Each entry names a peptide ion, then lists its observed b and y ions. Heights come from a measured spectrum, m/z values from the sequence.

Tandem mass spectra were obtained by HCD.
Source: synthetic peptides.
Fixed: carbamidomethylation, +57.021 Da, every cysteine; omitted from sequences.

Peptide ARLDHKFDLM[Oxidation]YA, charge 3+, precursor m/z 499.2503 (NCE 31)
228.146 | 68 b2
253.118 | 727 y2
297.161 | 114 b5^2
341.230 | 45 b3
361.209 | 250 b6^2
434.743 | 91 b7^2
456.257 | 1000 b4
492.257 | 318 b8^2
548.799 | 773 b9^2
593.315 | 455 b5
622.316 | 886 b10^2
703.848 | 136 b11^2
721.410 | 91 b6
868.479 | 45 b7
983.506 | 68 b8
1096.590 | 23 b9

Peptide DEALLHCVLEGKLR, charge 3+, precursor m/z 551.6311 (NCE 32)
175.119 | 150 y1
237.163 | 70 y4^2
245.077 | 710 b2
288.203 | 70 y2
301.685 | 20 y5^2
316.114 | 370 b3
358.227 | 50 y6^2
416.298 | 30 y3
420.189 | 30 b7^2
429.198 | 80 b4
469.724 | 20 b8^2
473.319 | 340 y4
487.776 | 80 y8^2
526.266 | 30 b9^2
556.306 | 840 y9^2
602.362 | 410 y5
612.848 | 510 y10^2
669.390 | 400 y11^2
679.341 | 30 b6
704.908 | 1000 y12^2
715.446 | 270 y6
769.430 | 20 y13^2
814.515 | 130 y7
839.372 | 70 b7
938.440 | 100 b8
974.545 | 270 y8
1051.524 | 30 b9
1111.604 | 70 y9

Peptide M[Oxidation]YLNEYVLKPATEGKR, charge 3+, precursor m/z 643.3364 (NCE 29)
175.119 | 100 y1
311.106 | 180 b2
360.235 | 40 y3
379.711 | 180 y7^2
424.190 | 160 b3
443.759 | 100 y8^2
500.301 | 40 y9^2
549.835 | 60 y10^2
631.367 | 140 y11^2
634.323 | 160 b10^2
661.363 | 40 y6
667.276 | 40 b5
695.888 | 100 y12^2
752.910 | 460 y13^2
758.416 | 1000 y7
809.452 | 500 y14^2
830.339 | 40 b6
886.510 | 100 y8
890.983 | 140 y15^2
929.407 | 40 b7
999.595 | 140 y9
1098.663 | 40 y10

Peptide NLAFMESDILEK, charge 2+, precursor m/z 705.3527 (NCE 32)
147.113 | 70 y1
228.134 | 1000 b2
276.155 | 80 y2
299.171 | 630 b3
389.239 | 200 y3
446.240 | 60 b4
502.324 | 140 y4
617.350 | 60 y5
704.383 | 180 y6
706.323 | 10 b6
833.425 | 260 y7
964.466 | 380 y8
1111.534 | 480 y9
1182.571 | 490 y10

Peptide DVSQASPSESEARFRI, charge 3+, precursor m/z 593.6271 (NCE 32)
132.102 | 20 y1
215.103 | 390 b2
302.135 | 60 b3
331.708 | 40 y5^2
430.193 | 20 b4
435.271 | 10 y3
439.746 | 70 y7^2
501.230 | 60 b5
504.267 | 10 y8^2
547.783 | 40 y9^2
596.309 | 510 y10^2
639.826 | 650 y11^2
662.410 | 20 y5
675.344 | 1000 y12^2
739.373 | 200 y13^2
782.889 | 720 y14^2

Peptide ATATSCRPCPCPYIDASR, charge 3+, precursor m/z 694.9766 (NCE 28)
173.092 | 190 b2
175.119 | 10 y1
244.129 | 10 b3
333.188 | 100 y3
345.177 | 40 b4
411.211 | 120 y7^2
448.215 | 70 y4
503.216 | 10 b9^2
539.753 | 70 y9^2
561.299 | 80 y5
631.757 | 30 b11^2
668.295 | 40 y11^2
724.362 | 50 y6
746.345 | 80 y12^2
748.341 | 40 b7
821.415 | 540 y7
826.361 | 230 y13^2
869.877 | 590 y14^2
911.389 | 30 b16^2
920.400 | 720 y15^2
955.919 | 1000 y16^2
981.446 | 40 y8
1005.424 | 60 b9
1006.443 | 70 y17^2
1078.499 | 90 y9
1262.507 | 10 b11
1335.582 | 40 y11

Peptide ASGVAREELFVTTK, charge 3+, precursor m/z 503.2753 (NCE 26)
147.113 | 30 y1
159.076 | 210 b2
216.098 | 10 b3
248.160 | 30 y2
298.176 | 10 y5^2
315.166 | 20 b4
349.208 | 50 y3
448.277 | 40 y4
561.811 | 20 y9^2
595.345 | 50 y5
597.330 | 310 y10^2
646.864 | 90 y11^2
675.375 | 1000 y12^2
708.429 | 20 y6
718.891 | 430 y13^2
800.390 | 10 b8

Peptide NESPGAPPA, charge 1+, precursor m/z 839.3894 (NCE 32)
187.108 | 160 y2
244.093 | 70 b2
284.160 | 1000 y3
331.125 | 40 b3
355.198 | 10 y4
509.272 | 120 y6
556.236 | 50 b6
596.304 | 10 y7

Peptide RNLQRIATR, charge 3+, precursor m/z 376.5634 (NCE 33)
175.119 | 650 y1
256.651 | 30 b4^2
271.151 | 510 b2
276.167 | 220 y2
308.698 | 60 y5^2
334.701 | 380 b5^2
347.204 | 960 y3
372.727 | 130 y6^2
384.235 | 490 b3
391.243 | 90 b6^2
426.762 | 140 b7^2
429.269 | 280 y7^2
460.288 | 790 y4
477.286 | 180 b8^2
486.291 | 1000 y8^2
512.294 | 380 b4

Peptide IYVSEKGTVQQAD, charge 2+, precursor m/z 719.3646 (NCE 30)
134.045 | 130 y1
205.082 | 180 y2
277.155 | 1000 b2
333.140 | 120 y3
376.223 | 130 b3
461.199 | 80 y4
553.298 | 80 b10^2
592.298 | 80 b5
617.327 | 90 b11^2
846.432 | 130 y8
878.462 | 110 b8
977.530 | 130 b9
1062.506 | 300 y10
1105.589 | 140 b10
1161.575 | 350 y11